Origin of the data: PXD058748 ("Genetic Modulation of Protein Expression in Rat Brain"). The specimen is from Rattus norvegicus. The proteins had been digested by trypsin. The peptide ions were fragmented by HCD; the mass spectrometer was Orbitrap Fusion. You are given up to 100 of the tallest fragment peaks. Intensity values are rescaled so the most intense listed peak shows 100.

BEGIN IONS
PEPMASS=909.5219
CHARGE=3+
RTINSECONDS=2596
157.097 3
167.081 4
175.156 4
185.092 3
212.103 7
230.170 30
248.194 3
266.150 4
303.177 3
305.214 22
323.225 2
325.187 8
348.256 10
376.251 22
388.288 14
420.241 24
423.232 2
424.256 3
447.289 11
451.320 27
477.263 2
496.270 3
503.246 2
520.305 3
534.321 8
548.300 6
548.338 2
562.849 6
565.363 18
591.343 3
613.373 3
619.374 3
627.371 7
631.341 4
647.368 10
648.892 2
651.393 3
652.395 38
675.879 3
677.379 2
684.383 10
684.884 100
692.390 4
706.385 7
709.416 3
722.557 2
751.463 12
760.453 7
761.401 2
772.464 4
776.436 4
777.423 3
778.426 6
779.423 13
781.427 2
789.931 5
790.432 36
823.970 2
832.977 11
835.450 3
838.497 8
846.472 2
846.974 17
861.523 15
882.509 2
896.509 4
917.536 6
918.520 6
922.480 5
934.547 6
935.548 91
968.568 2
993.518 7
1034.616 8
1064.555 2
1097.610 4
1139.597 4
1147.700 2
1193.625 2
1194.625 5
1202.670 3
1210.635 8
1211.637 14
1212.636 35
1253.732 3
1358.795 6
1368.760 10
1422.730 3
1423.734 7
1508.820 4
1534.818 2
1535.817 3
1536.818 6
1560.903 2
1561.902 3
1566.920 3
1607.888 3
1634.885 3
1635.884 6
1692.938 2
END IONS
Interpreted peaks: y1 451.32, y2 565.36, y3 652.40, y4 751.46, y5 838.50, y6 935.55, y7 1034.62, y8 1147.70, y10 1358.80, b1 376.25, b2 447.29, b3 534.32, b4 591.34, b5 692.39, b6 2+ 562.85, b7 1253.73, b7 2+ 627.37, b8 1368.76, b8 2+ 684.88, b10 2+ 790.43, b11 1692.94, b11 2+ 846.97, b12 2+ 896.51, y2-NH3 548.34, y6-H2O 917.54, y6-NH3 918.52, b8-H2O 2+ 675.88, b10-H2O 2+ 781.43, a1 348.26, internal PS-CO 157.10, internal PS-H2O 167.08, internal PS 185.09, internal PN 212.10, internal PNL 325.19, internal PNLV 424.26, internal K[+304.2071]ED 677.38, internal TK[+304.2071]ED 778.43, cleaved tag 305.21
Hits:
  [+304.2071]-AASGTK[+304.2071]EDPNLVPSVSNK[+304.2071] (prob. 99%)
Mods: a TMTpro tag on the N-terminus, a TMTpro tag on K6 and a TMTpro tag on K18
Molecular formula: C100[13C]21H203N25[15N]6O38
Calculated mass: 2725.5432 Da
Mass error: +0.2 ppm
Intensity explained: 59%
Bonds covered: 16 of 17
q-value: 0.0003
Protein: Cytochrome c oxidase subunit 5B, mitochondrial (Cox5b, P12075)